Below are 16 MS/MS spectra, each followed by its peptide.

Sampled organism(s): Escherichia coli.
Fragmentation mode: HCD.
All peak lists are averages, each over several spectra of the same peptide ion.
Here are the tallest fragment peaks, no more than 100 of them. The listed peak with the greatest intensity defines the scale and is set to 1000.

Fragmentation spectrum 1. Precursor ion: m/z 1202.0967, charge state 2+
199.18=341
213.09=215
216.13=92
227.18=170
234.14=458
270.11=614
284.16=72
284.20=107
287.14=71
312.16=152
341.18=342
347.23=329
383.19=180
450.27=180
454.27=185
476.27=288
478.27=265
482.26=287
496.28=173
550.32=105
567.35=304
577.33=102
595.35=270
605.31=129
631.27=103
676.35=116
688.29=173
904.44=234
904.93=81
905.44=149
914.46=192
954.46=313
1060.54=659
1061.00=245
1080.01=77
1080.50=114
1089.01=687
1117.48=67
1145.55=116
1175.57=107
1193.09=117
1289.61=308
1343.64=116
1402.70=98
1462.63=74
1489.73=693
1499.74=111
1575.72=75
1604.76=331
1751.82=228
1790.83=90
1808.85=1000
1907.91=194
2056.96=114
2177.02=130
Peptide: LLGPDVGFDSINDRPMAEELSK (prob. 0.99)
PTMs: none
Monoisotopic mass: 2402.1788 Da
Cleavages seen: 18 of 21
Stretches of unproven order: P4-D5, P15-M16, S21-K22
Identified fragments: 199.18 a2, 213.09 int. PD, 216.13 y2-H2O, 227.18 b2, 234.14 y2, 270.11 int. GPD, 284.20 b3, 312.16 int. PDV, 347.23 y3, 383.19 int. LGPD, 476.27 y4, 478.27 b5-H2O, 496.28 b5, 567.35 a6, 577.33 b6-H2O, 595.35 b6, 605.31 y5, 631.27 int. PDVGFD, 676.35 y6, 904.44 y8, 904.93 y16++, 905.44 y16++ iso1, 914.46 b9, 954.46 y17++, 1060.54 y9, 1080.01 y20-H2O++, 1080.50 y20-NH3++, 1089.01 y20++, 1145.55 y21++, 1175.57 y10, 1193.09 precursor-H2O++, 1289.61 y11, 1343.64 b13, 1402.70 y12, 1489.73 y13, 1499.74 b14, 1604.76 y14, 1751.82 y15, 1790.83 y16-H2O, 1808.85 y16, 1907.91 y17, 2056.96 b19, 2177.02 y20

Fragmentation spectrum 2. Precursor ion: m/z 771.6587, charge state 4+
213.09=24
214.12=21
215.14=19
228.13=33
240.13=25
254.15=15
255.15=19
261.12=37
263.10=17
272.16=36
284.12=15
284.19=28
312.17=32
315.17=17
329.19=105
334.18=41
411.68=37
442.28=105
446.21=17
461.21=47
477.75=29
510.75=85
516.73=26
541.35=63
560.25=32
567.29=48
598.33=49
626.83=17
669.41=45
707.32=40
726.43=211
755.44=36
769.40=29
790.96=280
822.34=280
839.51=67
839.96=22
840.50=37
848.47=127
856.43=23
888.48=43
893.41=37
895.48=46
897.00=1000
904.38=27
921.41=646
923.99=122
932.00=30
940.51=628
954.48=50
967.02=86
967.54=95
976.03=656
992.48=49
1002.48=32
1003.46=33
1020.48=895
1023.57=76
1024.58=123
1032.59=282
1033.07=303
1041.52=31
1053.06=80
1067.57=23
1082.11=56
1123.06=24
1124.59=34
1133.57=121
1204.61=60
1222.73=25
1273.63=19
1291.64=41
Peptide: KGEMNFDVVIASPDAMRVVGQLGQVLGPR (prob. 0.99)
PTMs: none
Monoisotopic mass: 3082.6056 Da
Cleavages seen: 21 of 28
Stretches of unproven order: K1-E3, M16-R17, G20-Q21, G27-R29
Identified fragments: 213.09 int. PD, 228.13 int. QV, 254.15 int. IAS-H2O, 255.15 y2-NH3, 263.10 int. FD, 272.16 int. IAS, 284.12 int. PDA, 312.17 y3-NH3, 315.17 b3, 329.19 y3, 411.68 b7++, 442.28 y4, 446.21 b4, 461.21 b8++, 510.75 b9++, 541.35 y5, 560.25 b5, 567.29 b10++, 598.33 y17+++, 669.41 y6, 707.32 b6, 726.43 y7, 755.44 y14++, 790.96 y15++, 822.34 b7, 839.51 y8, 839.96 y16-NH3++, 848.47 y16++, 888.48 y17-NH3++, 893.41 a8, 897.00 y17++, 904.38 b8-NH3, 921.41 b8, 932.00 y18-NH3++, 940.51 y18++, 967.02 y19-H2O++, 967.54 y19-H2O++ iso1, 976.03 y19++, 992.48 a9, 1002.48 b9-H2O, 1003.46 b9-NH3, 1020.48 b9, 1023.57 y20-H2O++, 1024.58 y10, 1082.11 y21++, 1123.06 b21++, 1133.57 b10, 1204.61 b11, 1222.73 y12, 1273.63 b12-H2O, 1291.64 b12

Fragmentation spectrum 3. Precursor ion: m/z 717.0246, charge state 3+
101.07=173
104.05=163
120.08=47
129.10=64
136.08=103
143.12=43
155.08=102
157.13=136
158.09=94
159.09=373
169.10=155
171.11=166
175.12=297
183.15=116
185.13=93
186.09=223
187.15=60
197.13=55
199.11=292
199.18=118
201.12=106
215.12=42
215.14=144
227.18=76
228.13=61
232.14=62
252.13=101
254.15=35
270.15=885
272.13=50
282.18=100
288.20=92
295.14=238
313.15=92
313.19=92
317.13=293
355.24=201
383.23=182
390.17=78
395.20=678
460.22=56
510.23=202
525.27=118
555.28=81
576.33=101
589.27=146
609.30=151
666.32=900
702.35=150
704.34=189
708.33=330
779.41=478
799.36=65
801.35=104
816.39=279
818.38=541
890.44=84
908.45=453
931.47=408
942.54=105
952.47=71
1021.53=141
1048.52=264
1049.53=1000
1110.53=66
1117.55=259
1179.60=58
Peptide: LAQM(+15.99)EINPGGTLELGVDYGR (prob. 0.99)
PTMs: oxidation on M4
Monoisotopic mass: 2148.0521 Da
Cleavages seen: 16 of 19
Stretches of unproven order: L1-A2, P8-G9, G10-T11
Identified fragments: 101.07 imm Q, 104.05 imm M, 136.08 imm Y, 157.13 a2, 158.09 y1-NH3, 175.12 y1, 185.13 b2, 215.12 y2-NH3, 232.14 y2, 272.13 int. GVD, 313.15 int. PGGT, 313.19 b3, 390.17 int. M(+15.99)EI, 395.20 y3, 460.22 b4, 510.23 y4, 525.27 b5-CH4SO, 555.28 int. PGGTLE, 589.27 b5, 609.30 y5, 666.32 y6, 702.35 b6, 779.41 y7, 799.36 b7-NH3, 816.39 b7, 890.44 y8-H2O, 908.45 y8, 952.47 b9-H2O, 1021.53 y9, 1110.53 b11-H2O, 1179.60 y11

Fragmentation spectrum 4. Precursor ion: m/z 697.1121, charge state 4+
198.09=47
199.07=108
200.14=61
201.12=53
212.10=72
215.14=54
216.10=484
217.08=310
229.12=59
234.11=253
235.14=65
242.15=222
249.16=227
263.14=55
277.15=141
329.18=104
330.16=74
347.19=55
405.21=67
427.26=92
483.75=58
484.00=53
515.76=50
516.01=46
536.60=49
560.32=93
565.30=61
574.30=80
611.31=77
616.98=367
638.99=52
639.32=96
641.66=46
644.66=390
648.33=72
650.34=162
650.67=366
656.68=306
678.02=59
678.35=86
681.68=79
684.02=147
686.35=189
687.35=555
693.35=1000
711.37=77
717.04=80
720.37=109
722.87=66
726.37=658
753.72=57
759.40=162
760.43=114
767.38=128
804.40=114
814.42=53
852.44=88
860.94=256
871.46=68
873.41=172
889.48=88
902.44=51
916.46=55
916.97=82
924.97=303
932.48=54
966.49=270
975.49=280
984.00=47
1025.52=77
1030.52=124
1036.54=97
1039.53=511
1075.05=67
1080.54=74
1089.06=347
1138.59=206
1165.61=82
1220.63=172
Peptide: KSGIGGADGKHGLHEYLQTQVVYLQS (prob. 0.99)
PTMs: none
Monoisotopic mass: 2784.4195 Da
Cleavages seen: 12 of 25
Stretches of unproven order: K1-D8, G9-K10, H11-E15, Q25-S26
Identified fragments: 216.10 y2-H2O, 217.08 y2-NH3, 234.11 y2, 235.14 int. VY-CO, 242.15 int. LQ, 249.16 int. YL-CO, 263.14 int. VY, 277.15 int. YL, 329.18 y3-H2O, 330.16 y3-NH3, 347.19 y3, 405.21 int. YLQ, 536.60 b16+++, 574.30 b17+++, 616.98 b18+++, 638.99 y16+++, 639.32 y16+++ iso1, 650.67 b19+++, 686.35 b8, 693.35 b20+++, 722.87 b15++, 726.37 b21+++, 759.40 b22+++, 804.40 b16++, 860.94 b17++, 871.46 b10, 916.46 b18-NH3++, 916.97 b18-NH3++ iso1, 924.97 b18++, 966.49 b19-H2O++, 975.49 b19++, 1030.52 b20-H2O++, 1039.53 b20++, 1080.54 b21-NH3++, 1089.06 b21++, 1138.59 b22++

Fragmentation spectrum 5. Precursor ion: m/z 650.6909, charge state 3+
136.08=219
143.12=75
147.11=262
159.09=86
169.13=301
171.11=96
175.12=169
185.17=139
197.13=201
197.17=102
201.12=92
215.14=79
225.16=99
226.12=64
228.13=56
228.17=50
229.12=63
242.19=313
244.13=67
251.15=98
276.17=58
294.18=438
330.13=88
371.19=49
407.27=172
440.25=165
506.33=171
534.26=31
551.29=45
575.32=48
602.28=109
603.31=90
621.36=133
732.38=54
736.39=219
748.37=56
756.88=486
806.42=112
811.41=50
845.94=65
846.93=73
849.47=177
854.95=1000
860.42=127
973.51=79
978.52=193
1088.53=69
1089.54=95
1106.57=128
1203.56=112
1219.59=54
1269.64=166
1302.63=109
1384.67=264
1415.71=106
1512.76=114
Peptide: LKPVKDYQEIDDVLFK (prob. 0.99)
PTMs: none
Monoisotopic mass: 1949.0510 Da
Cleavages seen: 14 of 15
Stretches of unproven order: L1-K2
Identified fragments: 136.08 imm Y, 147.11 y1, 169.13 int. PV-CO, 197.13 int. PV, 201.12 int. ID-CO, 225.16 b2-NH3, 228.17 int. VK, 229.12 int. ID, 242.19 b2, 244.13 int. KD, 276.17 y2-H2O, 294.18 y2, 330.13 int. DDV, 371.19 int. QEI, 407.27 y3, 440.25 int. PVKD, 506.33 y4, 534.26 int. YQEI, 603.31 int. PVKDY, 621.36 y5, 736.39 y6, 748.37 y12-NH3++, 756.88 y12++, 806.42 y13++, 845.94 y14-H2O++, 849.47 y7, 854.95 y14++, 978.52 y8, 1089.54 y9-NH3, 1106.57 y9, 1269.64 y10, 1384.67 y11, 1512.76 y12

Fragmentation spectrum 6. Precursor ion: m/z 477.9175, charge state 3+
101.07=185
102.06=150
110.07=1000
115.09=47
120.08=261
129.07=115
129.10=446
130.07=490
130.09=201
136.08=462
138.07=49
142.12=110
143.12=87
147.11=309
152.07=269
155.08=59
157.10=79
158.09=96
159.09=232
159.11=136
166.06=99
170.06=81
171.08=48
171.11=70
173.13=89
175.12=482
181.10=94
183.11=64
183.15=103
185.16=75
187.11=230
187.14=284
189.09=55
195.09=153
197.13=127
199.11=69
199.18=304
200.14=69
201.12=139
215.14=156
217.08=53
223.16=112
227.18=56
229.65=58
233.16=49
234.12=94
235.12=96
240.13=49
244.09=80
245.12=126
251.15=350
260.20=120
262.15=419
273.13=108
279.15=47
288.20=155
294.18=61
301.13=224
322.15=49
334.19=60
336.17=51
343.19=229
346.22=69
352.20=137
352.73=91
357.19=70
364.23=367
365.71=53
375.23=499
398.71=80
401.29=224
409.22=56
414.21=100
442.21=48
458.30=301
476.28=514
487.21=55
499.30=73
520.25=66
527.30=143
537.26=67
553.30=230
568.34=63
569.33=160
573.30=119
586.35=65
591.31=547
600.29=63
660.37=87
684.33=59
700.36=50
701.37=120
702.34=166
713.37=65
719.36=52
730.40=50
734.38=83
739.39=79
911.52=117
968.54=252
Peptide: LIHYWQDTLSR (prob. 0.99)
PTMs: none
Monoisotopic mass: 1430.7306 Da
Cleavages seen: 9 of 10
Stretches of unproven order: none
Identified fragments: 101.07 imm Q, 110.07 imm H, 136.08 imm Y, 158.09 y1-NH3, 159.09 imm W, 175.12 y1, 199.18 a2, 227.18 b2, 245.12 y2-NH3, 262.15 y2, 346.22 b3-H2O, 357.19 b5++, 364.23 b3, 375.23 y3, 414.21 int. IHY, 476.28 y4, 487.21 int. HYW, 499.30 a4, 520.25 b8-H2O++, 527.30 b4, 573.30 y5-H2O, 591.31 y5, 600.29 int. IHYW, 702.34 y6-NH3, 713.37 b5, 719.36 y6

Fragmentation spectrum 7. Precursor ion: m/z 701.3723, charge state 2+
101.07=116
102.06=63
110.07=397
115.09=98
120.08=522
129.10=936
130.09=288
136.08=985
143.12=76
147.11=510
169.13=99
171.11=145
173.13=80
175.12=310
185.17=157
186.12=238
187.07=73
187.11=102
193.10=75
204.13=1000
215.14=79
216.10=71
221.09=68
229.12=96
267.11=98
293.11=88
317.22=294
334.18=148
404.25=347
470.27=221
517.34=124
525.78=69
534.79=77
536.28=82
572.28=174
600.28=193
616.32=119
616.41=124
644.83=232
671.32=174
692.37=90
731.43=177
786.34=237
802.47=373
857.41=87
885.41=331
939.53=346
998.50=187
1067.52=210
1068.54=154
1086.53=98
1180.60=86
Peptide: LGYEHADVLSLGK (prob. 0.99)
PTMs: none
Monoisotopic mass: 1400.7300 Da
Cleavages seen: 12 of 12
Stretches of unproven order: none
Identified fragments: 102.06 imm E, 110.07 imm H, 129.10 y1-H2O, 130.09 y1-NH3, 136.08 imm Y, 143.12 a2, 147.11 y1, 171.11 b2, 186.12 y2-H2O, 187.07 int. AD, 187.11 y2-NH3, 193.10 int. GY-CO, 204.13 y2, 221.09 int. GY, 267.11 int. EH, 293.11 int. YE, 317.22 y3, 334.18 b3, 404.25 y4, 470.27 y9++, 517.34 y5, 525.78 y10-H2O++, 534.79 y10++, 572.28 a5, 600.28 b5, 616.32 y11++, 616.41 y6, 644.83 y12++, 671.32 b6, 692.37 precursor-H2O++, 731.43 y7, 786.34 b7, 802.47 y8, 857.41 a8, 885.41 b8, 939.53 y9, 998.50 b9, 1067.52 b10-H2O, 1180.60 b11-H2O

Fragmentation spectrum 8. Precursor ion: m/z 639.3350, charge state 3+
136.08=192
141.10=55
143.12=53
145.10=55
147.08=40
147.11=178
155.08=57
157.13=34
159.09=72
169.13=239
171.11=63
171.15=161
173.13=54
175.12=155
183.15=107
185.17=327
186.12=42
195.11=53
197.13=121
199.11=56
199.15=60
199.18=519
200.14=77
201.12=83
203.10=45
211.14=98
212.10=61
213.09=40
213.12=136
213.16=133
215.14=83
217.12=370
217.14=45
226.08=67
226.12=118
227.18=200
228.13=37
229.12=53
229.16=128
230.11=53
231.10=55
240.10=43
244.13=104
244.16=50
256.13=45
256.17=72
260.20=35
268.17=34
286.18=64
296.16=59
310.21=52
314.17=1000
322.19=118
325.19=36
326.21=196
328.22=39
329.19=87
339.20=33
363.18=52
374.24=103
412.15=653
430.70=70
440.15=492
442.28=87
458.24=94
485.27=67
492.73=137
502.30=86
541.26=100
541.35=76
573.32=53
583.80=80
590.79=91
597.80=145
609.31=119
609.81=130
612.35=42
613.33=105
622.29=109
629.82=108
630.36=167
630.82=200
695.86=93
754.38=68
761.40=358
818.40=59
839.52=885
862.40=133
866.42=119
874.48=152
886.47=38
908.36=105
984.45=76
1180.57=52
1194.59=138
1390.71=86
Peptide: LITATENGNQLMQQNIK (prob. 0.99)
PTMs: none
Monoisotopic mass: 1914.9833 Da
Cleavages seen: 9 of 16
Stretches of unproven order: A4-Q10
Identified fragments: 147.11 y1, 199.18 a2, 227.18 b2, 260.20 y2, 310.21 b3-H2O, 328.22 b3, 374.24 y3, 485.27 y4-NH3, 502.30 y4, 613.33 y5-NH3, 630.36 y5, 761.40 y6, 874.48 y7

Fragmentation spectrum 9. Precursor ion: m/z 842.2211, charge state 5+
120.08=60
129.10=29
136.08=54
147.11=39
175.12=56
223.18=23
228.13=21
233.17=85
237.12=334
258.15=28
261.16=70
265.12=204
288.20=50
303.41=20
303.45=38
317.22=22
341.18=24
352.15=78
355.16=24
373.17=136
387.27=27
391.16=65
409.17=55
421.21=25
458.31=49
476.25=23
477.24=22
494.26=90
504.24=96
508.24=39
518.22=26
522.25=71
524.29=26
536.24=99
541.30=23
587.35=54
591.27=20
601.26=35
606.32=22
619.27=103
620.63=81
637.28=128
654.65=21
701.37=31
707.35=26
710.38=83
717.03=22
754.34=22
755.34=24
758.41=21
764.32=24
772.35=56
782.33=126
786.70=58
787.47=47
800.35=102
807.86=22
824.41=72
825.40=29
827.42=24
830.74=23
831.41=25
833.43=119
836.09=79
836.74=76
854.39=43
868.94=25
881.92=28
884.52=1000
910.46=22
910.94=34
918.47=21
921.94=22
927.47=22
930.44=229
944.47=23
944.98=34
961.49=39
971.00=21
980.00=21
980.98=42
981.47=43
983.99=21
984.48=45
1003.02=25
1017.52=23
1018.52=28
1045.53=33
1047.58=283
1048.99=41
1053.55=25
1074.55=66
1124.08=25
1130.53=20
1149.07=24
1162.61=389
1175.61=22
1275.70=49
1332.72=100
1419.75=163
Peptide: LFAQGTSLDLSHPHVM(+15.99)GILNVTPDSFSDGGTHNSLIDAVK (prob. 0.90)
PTMs: oxidation on M16
Monoisotopic mass: 4206.0692 Da
Cleavages seen: 11 of 39
Stretches of unproven order: L1-F2, A3-L19, S25-F26, S27-D28, G29-D37, A38-V39
Identified fragments: 120.08 imm F, 129.10 y1-H2O, 147.11 y1, 233.17 a2, 261.16 b2, 317.22 y3, 606.32 y12++, 620.63 y18+++, 707.35 y14++, 824.41 y16++, 881.92 y17++, 921.94 y18-NH3++, 930.44 y18++, 980.98 y19++, 981.47 y19++ iso1, 1017.52 b19++, 1074.55 b20++, 1124.08 b21++

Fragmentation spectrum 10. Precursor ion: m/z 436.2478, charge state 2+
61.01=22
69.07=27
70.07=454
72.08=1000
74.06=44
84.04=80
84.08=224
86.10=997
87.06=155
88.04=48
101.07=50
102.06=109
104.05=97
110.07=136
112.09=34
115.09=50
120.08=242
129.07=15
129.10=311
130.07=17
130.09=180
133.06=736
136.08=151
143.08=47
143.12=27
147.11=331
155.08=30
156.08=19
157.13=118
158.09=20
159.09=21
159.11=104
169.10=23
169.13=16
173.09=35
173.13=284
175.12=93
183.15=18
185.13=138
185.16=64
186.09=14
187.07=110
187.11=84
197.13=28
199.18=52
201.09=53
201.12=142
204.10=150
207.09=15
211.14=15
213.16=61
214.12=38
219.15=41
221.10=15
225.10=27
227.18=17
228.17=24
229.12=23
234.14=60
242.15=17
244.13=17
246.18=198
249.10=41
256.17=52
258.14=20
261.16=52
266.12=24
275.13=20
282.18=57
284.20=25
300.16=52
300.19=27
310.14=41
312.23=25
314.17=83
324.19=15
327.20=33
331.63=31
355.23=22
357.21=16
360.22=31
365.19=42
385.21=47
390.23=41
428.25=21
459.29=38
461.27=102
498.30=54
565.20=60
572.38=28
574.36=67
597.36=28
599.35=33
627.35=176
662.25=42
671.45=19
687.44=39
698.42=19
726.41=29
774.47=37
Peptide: LAEVLAAAN (prob. 0.99)
PTMs: none
Monoisotopic mass: 870.4811 Da
Cleavages seen: 5 of 8
Stretches of unproven order: L1-A2, V4-A6
Identified fragments: 72.08 imm V, 84.04 imm E-H2O, 86.10 imm L/I, 87.06 imm N, 102.06 imm E, 133.06 y1, 157.13 a2, 185.13 b2, 186.09 y2-H2O, 187.07 y2-NH3, 204.10 y2, 214.12 int. AAA, 256.17 int. LAA, 275.13 y3, 284.20 int. VLA, 300.16 int. AEV, 314.17 b3, 327.20 int. LAAA, 355.23 int. VLAA, 597.36 b6

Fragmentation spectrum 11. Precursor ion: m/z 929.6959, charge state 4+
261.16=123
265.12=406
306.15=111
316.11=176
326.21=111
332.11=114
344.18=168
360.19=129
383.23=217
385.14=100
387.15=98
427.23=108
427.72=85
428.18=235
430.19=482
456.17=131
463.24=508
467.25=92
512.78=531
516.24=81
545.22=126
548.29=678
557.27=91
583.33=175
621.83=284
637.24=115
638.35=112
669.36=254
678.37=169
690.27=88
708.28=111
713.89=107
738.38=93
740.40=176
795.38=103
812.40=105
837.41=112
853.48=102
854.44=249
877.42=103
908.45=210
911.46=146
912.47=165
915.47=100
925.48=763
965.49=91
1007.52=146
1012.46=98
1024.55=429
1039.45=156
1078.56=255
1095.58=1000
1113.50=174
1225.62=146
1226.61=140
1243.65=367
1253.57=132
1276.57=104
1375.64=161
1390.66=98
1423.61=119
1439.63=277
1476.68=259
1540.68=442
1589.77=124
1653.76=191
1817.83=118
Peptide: LGGAQEIANAVAFLASDEAAYITGETLHVNGGM(+15.99)YM(+15.99)V (prob. 0.90)
PTMs: oxidation on M33 and oxidation on M35
Monoisotopic mass: 3714.7546 Da
Cleavages seen: 14 of 35
Stretches of unproven order: L1-Q5, E6-I7, F13-Y21, G24-E25, T26-L27, H28-M33, M35-V36
Identified fragments: 261.16 int. FL, 265.12 y2, 306.15 int. AAY, 316.11 int. DEA, 332.11 int. SDE, 344.18 int. ETL, 387.15 int. DEAA, 427.23 b5, 428.18 y3, 669.36 b7, 740.40 b8, 837.41 b9-NH3, 854.44 b9, 908.45 b10-NH3, 925.48 b10, 1007.52 b11-NH3, 1024.55 b11, 1039.45 y9, 1078.56 b12-NH3, 1095.58 b12, 1225.62 b13-NH3, 1226.61 b13-NH3 iso1, 1253.57 y11, 1375.64 y13-CH4SO, 1439.63 y13, 1476.68 y14-CH4SO, 1540.68 y14, 1589.77 y15-CH4SO, 1653.76 y15

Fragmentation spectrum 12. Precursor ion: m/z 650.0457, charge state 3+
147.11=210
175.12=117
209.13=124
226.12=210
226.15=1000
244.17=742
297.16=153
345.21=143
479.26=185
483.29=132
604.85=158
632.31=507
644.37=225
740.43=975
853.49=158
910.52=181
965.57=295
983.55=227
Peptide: KPQATVKTEPKPVAQTPK (prob. 0.90)
PTMs: none
Monoisotopic mass: 1947.1153 Da
Cleavages seen: 7 of 17
Stretches of unproven order: Q3-E9, P10-K11, P12-Q15
Identified fragments: 147.11 y1, 209.13 b2-NH3, 226.12 int. PQ, 226.15 b2, 244.17 y2, 297.16 int. PQA, 345.21 y3, 483.29 y9++, 604.85 b11++, 644.37 precursor-NH3+++, 740.43 y7, 910.52 y17++, 965.57 y9, 983.55 b9

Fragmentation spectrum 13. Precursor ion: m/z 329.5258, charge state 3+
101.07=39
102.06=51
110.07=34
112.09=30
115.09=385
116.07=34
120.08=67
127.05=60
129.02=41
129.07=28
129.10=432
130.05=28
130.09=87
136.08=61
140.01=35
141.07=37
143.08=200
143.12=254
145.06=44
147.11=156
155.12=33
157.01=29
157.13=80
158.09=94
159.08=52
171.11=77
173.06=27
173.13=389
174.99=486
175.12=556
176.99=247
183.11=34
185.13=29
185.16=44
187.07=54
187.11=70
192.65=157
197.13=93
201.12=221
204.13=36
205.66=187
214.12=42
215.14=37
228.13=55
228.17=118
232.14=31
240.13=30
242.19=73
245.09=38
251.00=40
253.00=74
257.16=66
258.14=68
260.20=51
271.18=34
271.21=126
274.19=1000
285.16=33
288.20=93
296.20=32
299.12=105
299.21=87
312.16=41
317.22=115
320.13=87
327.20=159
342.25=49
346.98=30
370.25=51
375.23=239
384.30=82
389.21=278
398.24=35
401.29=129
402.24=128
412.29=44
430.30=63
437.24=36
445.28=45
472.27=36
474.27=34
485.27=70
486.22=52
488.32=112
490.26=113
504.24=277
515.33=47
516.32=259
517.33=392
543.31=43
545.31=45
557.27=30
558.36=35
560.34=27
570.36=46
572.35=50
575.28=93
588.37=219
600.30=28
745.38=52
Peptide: LKGIADDVR (prob. 0.99)
PTMs: none
Monoisotopic mass: 985.5556 Da
Cleavages seen: 8 of 8
Stretches of unproven order: none
Identified fragments: 112.09 imm R-NH3, 158.09 y1-NH3, 175.12 y1, 242.19 b2, 257.16 y2-NH3, 271.21 a3, 274.19 y2, 299.21 b3, 370.25 int. KGIA, 384.30 a4, 389.21 y3, 412.29 b4, 437.24 y8++, 486.22 y4-H2O, 504.24 y4, 557.27 y5-H2O, 575.28 y5, 745.38 y7

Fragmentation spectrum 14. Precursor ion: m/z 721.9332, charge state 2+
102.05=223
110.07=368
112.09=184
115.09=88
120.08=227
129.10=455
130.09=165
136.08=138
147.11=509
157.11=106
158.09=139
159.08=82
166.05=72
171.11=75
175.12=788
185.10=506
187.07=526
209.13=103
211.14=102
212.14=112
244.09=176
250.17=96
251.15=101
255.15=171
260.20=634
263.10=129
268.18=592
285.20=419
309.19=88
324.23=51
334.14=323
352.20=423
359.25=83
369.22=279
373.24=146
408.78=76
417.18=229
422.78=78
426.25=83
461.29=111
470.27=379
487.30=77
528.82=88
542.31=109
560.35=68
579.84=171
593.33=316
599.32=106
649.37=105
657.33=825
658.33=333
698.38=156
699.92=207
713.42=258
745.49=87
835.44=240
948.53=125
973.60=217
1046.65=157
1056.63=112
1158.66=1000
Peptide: KRPLLHVETPPR (prob. 0.99)
PTMs: none
Monoisotopic mass: 1441.8518 Da
Cleavages seen: 8 of 11
Stretches of unproven order: K1-R2, P3-L4
Identified fragments: 102.05 imm E, 110.07 imm H, 112.09 imm R-NH3, 157.11 y1-H2O, 158.09 y1-NH3, 175.12 y1, 211.14 int. PL, 251.15 int. LH, 255.15 y2-NH3, 268.18 b2-NH3, 285.20 b2, 324.23 int. PLL, 352.20 y3-NH3, 369.22 y3, 373.24 b6++, 422.78 b7++, 461.29 int. PLLH, 470.27 y4, 487.30 b8++, 528.82 b9-H2O++, 560.35 int. PLLHV, 579.84 y10++, 599.32 y5, 649.37 y11-NH3++, 698.38 y6, 713.42 precursor-NH3++, 745.49 b6, 835.44 y7, 948.53 y8, 973.60 b8, 1056.63 b9-H2O, 1158.66 y10

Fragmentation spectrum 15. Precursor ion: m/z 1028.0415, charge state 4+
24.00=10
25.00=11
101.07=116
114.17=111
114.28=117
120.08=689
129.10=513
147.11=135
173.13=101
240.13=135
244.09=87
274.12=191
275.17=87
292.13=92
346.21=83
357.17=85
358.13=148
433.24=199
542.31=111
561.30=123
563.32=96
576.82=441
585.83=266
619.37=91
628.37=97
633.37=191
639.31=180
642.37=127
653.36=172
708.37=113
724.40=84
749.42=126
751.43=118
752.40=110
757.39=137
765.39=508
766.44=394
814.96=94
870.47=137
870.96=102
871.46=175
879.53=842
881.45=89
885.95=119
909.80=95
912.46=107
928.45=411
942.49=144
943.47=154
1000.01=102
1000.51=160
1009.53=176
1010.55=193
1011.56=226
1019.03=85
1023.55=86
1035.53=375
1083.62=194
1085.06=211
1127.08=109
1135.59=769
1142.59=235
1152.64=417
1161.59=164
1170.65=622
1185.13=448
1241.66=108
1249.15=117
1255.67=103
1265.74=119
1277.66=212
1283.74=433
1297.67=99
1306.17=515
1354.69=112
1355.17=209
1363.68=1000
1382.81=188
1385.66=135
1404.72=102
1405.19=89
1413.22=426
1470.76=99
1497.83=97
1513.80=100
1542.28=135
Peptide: KPLANELLFGSLVDGGQ(+0.98)VTVALDKEKNELTYGFQSAQK (prob. 0.98)
PTMs: deamidation on Q17
Monoisotopic mass: 4108.1368 Da
Cleavages seen: 27 of 37
Stretches of unproven order: K1-E6, G15-Q17, K24-E25, N27-E28, L29-T30
Identified fragments: 101.07 imm Q, 120.08 imm F, 129.10 y1-H2O, 147.11 y1, 244.09 int. NE, 274.12 int. FGS-H2O, 275.17 y2, 292.13 int. FGS, 346.21 y3, 357.17 int. NEL, 433.24 y4, 542.31 b10++, 561.30 y5, 576.82 b11-H2O++, 585.83 b11++, 633.37 b12-H2O++, 642.37 b12++, 653.36 b6, 708.37 y6, 749.42 b14++, 757.39 y13++, 765.39 y7, 766.44 b7, 870.96 b17++, 871.46 b17++ iso1, 879.53 b8, 885.95 y15++, 909.80 y25+++, 928.45 y8, 943.47 y16++, 1000.01 y17++, 1000.51 y17++ iso1, 1009.53 y28+++, 1023.55 precursor-H2O++++, 1035.53 y18++, 1083.62 b10, 1085.06 y19++, 1127.08 y20-NH3++, 1135.59 y20++, 1142.59 y10, 1152.64 b11-H2O, 1170.65 b11, 1185.13 y21++, 1265.74 b12-H2O, 1283.74 b12, 1297.67 y24-H2O++, 1355.17 y25-H2O++, 1382.81 b13, 1385.66 y12, 1404.72 y26-H2O++, 1405.19 y26-NH3++, 1497.83 b14, 1542.28 y29++

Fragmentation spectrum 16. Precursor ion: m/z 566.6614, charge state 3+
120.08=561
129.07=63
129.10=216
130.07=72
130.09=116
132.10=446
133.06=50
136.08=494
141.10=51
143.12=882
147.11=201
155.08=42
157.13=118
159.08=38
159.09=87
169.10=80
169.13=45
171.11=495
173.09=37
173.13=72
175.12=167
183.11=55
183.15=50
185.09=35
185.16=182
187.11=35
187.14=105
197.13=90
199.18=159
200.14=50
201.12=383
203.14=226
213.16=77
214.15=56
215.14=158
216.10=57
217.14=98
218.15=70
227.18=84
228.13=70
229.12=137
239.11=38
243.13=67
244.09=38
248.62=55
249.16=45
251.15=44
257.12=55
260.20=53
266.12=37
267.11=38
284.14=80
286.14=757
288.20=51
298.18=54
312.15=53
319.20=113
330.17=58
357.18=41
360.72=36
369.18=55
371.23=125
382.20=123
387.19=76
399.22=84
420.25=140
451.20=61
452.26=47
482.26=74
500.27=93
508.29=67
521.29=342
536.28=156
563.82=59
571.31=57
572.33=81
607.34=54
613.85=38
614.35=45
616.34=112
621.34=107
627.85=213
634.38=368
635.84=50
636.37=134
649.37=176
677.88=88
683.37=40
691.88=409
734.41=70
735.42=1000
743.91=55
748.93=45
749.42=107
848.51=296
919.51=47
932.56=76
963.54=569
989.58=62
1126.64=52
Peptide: LGVEHLVALGHQQIAL (prob. 0.99)
PTMs: none
Monoisotopic mass: 1696.9624 Da
Cleavages seen: 11 of 15
Stretches of unproven order: L1-G2, V3-E4, V7-L9
Identified fragments: 132.10 y1, 143.12 a2, 171.11 b2, 203.14 y2, 286.14 int. GVE, 371.23 a4, 399.22 b4, 451.20 int. GHQQ, 508.29 a5, 536.28 b5, 563.82 b11++, 627.85 b12++, 649.37 b6, 683.37 b13-NH3++, 691.88 b13++, 932.56 b9, 989.58 b10, 1126.64 b11